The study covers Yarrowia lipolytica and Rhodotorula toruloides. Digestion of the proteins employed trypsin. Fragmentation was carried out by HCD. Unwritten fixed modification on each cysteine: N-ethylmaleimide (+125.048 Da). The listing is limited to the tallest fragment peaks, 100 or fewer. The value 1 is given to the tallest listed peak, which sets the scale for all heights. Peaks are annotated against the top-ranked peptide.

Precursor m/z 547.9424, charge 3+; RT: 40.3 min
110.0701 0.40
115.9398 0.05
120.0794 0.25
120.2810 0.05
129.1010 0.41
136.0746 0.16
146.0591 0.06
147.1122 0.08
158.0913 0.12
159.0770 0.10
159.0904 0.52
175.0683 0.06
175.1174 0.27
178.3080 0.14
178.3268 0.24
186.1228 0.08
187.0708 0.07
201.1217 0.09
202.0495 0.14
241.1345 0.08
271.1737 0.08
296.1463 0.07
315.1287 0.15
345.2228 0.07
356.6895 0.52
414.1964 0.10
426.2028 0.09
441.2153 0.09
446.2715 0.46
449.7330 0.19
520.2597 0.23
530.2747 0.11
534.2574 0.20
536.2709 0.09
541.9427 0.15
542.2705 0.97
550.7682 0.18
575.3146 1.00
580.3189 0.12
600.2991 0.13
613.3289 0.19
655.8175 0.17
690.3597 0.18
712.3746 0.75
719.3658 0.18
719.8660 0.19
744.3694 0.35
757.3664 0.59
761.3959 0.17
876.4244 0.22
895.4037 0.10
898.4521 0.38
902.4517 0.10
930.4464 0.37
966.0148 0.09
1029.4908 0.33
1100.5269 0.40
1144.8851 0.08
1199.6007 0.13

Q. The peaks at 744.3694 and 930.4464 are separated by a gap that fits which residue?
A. The residue matching the gap of 186.0770 is tryptophan (W), residue mass 186.0793.

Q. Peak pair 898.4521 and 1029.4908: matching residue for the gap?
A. The separation is 131.0387, consistent with methionine (M) at residue mass 131.0405.

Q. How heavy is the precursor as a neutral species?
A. Applying (m/z − 1.00728) × 3 yields 1640.805 Da.

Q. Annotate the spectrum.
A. y(5) at 575.3146, precursor-NH3^3+ at 542.2705, y(6) at 712.3746, y(13)^2+ at 757.3664, imm(W) at 159.0904, y(6)^2+ at 356.6895, y(4) at 446.2715, y(9) at 1100.5269, imm(H) at 110.0701, y(7) at 898.4521, b(8) at 930.4464, b(7) at 744.3694, y(8) at 1029.4908, y(1) at 175.1174, b(9)^2+ at 534.2574, y(7)^2+ at 449.7330, b(6) at 613.3289, y(9)^2+ at 550.7682, y(11)-NH3^2+ at 655.8175, GEQ internal at 315.1287, precursor-H2O^3+ at 541.9427, y(10) at 1199.6007, y(10)^2+ at 600.2991, y(1)-NH3 at 158.0913, TG internal at 159.0770, GEQV internal at 414.1964, a(8) at 902.4517, b(4)-NH3 at 426.2028, y(7)-NH3^2+ at 441.2153, y(2)-NH3 at 271.1737, b(2) at 186.1228, y(3) at 345.2228, GE internal at 187.0708

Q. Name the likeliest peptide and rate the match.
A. KGEQVAMWHETGLR
Posterior probability: 99%
Other candidates: none

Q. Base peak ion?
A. m/z 575.3146 is identified as y(5), representing the last 5 residues (ETGLR), charge 1+.

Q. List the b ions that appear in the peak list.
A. b2, b6, b7, b8 and b9.

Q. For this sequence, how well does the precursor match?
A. m/z calculated: 547.9437. Resulting error: -2.4 ppm.

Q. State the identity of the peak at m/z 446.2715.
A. Peak m/z 446.2715 -> y(4): the last 4 residues (TGLR), charge 1+.